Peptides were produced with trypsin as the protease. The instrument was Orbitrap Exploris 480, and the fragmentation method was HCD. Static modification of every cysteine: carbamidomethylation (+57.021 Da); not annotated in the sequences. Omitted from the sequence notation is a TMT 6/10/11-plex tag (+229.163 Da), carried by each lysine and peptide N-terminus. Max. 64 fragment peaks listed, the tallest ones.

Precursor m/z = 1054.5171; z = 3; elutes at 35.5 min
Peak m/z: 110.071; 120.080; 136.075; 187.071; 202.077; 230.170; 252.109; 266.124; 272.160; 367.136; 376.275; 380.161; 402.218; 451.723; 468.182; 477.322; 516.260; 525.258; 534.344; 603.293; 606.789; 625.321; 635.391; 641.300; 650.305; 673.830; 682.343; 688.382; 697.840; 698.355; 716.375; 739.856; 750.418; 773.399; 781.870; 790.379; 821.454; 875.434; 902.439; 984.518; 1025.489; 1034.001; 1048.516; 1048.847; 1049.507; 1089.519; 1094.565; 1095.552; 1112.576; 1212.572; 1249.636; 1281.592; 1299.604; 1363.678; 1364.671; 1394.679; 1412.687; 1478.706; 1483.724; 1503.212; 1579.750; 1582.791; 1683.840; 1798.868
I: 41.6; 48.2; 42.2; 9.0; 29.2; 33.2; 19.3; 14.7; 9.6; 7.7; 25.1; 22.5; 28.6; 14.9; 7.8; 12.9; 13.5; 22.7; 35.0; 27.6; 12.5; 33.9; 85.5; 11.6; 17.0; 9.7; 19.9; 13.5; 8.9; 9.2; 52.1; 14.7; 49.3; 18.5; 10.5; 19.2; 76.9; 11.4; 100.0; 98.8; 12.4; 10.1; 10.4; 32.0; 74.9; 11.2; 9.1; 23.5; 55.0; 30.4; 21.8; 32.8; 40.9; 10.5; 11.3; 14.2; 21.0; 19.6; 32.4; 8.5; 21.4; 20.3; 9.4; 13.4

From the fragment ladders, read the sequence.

The precursor, m/z 1054.5171 with charge state 3+, has neutral mass 3160.529 Da.

y series, C-terminal end first, starting from the mass of water plus a proton (19.018):
y1 376.275: +357.257 = K(+229.16)
y2 477.322: +101.047 = T
y3 534.344: +57.022 = G
y4 635.391: +101.047 = T
y5 750.418: +115.027 = D
y6 821.454: +71.036 = A
y7 984.518: +163.064 = Y
y8 1112.576: +128.058 = Q
y9 1249.636: +137.060 = H
y10 1363.678: +114.042 = N
y11 1478.706: +115.028 = a gap consistent with D
y12 1579.750: +101.044 = T
Remainder from the last y ion to MH+: 1581.79 = an unassigned stretch

From the N-terminus, the b series, with one proton (1.007) as its origin:
b2 402.218: +401.211 = a gap, perhaps D + G, after taking off the terminal +229.16
b3 516.260: +114.042 = N
b4 603.293: +87.033 = S
b5 716.375: +113.082 = L/I
b6 773.399: +57.024 = G
b7 902.439: +129.040 = E
b8 1049.507: +147.068 = F
b9 1212.572: +163.065 = Y
b10 1299.604: +87.032 = S
b11 1412.687: +113.083 = L/I
b12 1483.724: +71.037 = A
b13 1582.791: +99.067 = V
b14 1683.840: +101.049 = T
b15 1798.868: +115.028 = a gap consistent with D

From these steps alone: {401.211}NSLGEFYSLAVT{115.028}NHQYADTGTK. Any L could be I.

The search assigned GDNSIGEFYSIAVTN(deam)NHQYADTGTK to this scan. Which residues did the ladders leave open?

401.211 Da is (tmt)-GD, whose residues add up to 401.211.
115.028 Da is N(deam), whose residues add up to 115.027.
Whole peptide: calculated 3160.535 Da, measured 3160.529.

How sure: 0.90
Also possible: GDNSIGEFYSIAVTNN(deam)HQYADTGTK (prob. 0.05)
Assigned peaks (first sequence): imm H 110.071; imm F 120.080; imm Y 136.075; GE internal 187.071; whole tag 230.170; NH internal 252.109; HQ internal 266.124; SIA internal 272.160; N(deam)NH internal 367.136; y1+ 376.275; b2+ 402.218; TN(deam)NH internal 468.182; y2+ 477.322; b3+ 516.260; y3+ 534.344; b4+ 603.293; y9++ 625.321; y4+ 635.391; y10-NH3++ 673.830; y10++ 682.343; a5+ 688.382; b5+ 716.375; y11++ 739.856; y5+ 750.418; b6+ 773.399; y12-NH3++ 781.870; y12++ 790.379; y6+ 821.454; y14++ 875.434; b7+ 902.439; y7+ 984.518; b17++ 1025.489; p-H2O+++ 1048.516; p-NH3+++ 1048.847; b8+ 1049.507; b18++ 1089.519; y8-H2O+ 1094.565; y8-NH3+ 1095.552; y8+ 1112.576; b9+ 1212.572; y9+ 1249.636; b10-H2O+ 1281.592; b10+ 1299.604; y10+ 1363.678; y10+ iso1 1364.671; b11-H2O+ 1394.679; b11+ 1412.687; y11+ 1478.706; b12+ 1483.724; y12+ 1579.750; b13+ 1582.791; b14+ 1683.840; b15+ 1798.868